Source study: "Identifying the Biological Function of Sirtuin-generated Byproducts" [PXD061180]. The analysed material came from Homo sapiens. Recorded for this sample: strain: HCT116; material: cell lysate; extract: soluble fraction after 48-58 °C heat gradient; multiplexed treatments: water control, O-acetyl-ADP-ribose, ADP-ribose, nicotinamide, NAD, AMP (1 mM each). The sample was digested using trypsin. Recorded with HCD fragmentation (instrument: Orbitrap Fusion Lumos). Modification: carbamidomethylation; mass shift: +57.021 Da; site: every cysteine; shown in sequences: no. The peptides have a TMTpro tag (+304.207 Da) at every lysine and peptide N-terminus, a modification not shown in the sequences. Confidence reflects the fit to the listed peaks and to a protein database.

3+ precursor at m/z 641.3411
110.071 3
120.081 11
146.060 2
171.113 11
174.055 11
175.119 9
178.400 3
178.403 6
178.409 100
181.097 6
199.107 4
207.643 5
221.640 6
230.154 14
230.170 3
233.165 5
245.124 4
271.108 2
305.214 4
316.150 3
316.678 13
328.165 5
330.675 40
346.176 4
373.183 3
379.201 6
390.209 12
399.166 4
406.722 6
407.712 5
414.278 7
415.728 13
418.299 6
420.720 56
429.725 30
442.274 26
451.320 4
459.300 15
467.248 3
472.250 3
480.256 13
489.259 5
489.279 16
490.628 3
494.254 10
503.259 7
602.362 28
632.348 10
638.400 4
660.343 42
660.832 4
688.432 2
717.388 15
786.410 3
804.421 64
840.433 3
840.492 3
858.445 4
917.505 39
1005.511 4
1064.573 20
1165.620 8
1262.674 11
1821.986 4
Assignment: HW[Dioxidation]PTFISDIVGASR
Confidence in the match: 0.90
Also possible: -
Modifications: dioxidation on W2; Calculated mass: 1921.0019 Da; Error: -0.2 ppm; Cleavages seen: 11 of 13; Protein match: Exportin-1 (XPO1, O14980); Position in protein: 145-158; Order not shown by the fragments: G11-S13
Annotated peaks: y8 at 804.42, b4-H2O^2 at 420.72, b2 at 660.34, b2^2 at 330.68, y9 at 917.51, b4^2 at 429.73, y6 at 602.36, b1 at 442.27, y10 at 1064.57, y5 at 489.28, y7 at 717.39, y4 at 390.21, imm F at 120.08, y12 at 1262.67, internal PT-CO at 171.11, a2 at 632.35, b5-H2O^2 at 494.25, y1 at 175.12, y11 at 1165.62, a1 at 414.28, b5^2 at 503.26, b3^2 at 379.20, internal PT-H2O at 181.10, b1^2 at 221.64, internal PTF-H2O at 328.17, intact tag at 305.21, b5 at 1005.51, b4 at 858.45, y2-NH3 at 245.12, internal PTF at 346.18, internal PT at 199.11, b8^2 at 660.83, y4-NH3 at 373.18, imm H at 110.07, y8-H2O at 786.41, internal ISD at 316.15, y5-NH3 at 472.25, b4-H2O at 840.43